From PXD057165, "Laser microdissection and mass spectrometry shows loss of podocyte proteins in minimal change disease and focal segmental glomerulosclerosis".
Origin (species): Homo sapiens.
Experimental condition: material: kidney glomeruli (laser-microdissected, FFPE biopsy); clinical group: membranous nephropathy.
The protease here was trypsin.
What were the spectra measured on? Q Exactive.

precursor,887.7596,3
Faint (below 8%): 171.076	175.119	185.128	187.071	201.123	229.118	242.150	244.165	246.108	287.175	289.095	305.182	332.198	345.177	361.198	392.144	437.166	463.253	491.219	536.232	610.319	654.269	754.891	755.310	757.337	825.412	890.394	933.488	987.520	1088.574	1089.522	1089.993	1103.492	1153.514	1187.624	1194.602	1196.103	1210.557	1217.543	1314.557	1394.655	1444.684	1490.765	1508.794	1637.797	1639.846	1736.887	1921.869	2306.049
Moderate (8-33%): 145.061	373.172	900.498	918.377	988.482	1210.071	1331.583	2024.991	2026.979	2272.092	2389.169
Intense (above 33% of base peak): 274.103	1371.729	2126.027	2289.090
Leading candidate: SGEVYTC(cam)QVEHPSVTSPLTVEWR
Confidence in the match: confident
Molecular formula: C116H177N31O39S; Calculated mass: 2660.2541 Da; Intensity explained: 69%; Backbone bonds with an ion: 15 of 22; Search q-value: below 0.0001; Precursor neutral mass: 2660.257 Da
Peak assignments:
  175.119 y1
  361.198 y2
  900.498 y7
  987.520 y8
  1088.574 y9
  1187.624 y10
  1371.729 y12
  1508.794 y13
  754.891 y13++
  1637.797 y14
  1736.887 y15
  2024.991 y17
  2126.027 y18
  2289.090 y19
  1194.602 y20++
  145.061 b2
  274.103 b3
  373.172 b4
  536.232 b5
  1490.765 y13-H2O
  2272.092 y19-NH3
  246.108 a3
  345.177 a4
  187.071 int. GE
  201.123 int. VT
  229.118 int. EV
  289.095 int. C(cam)Q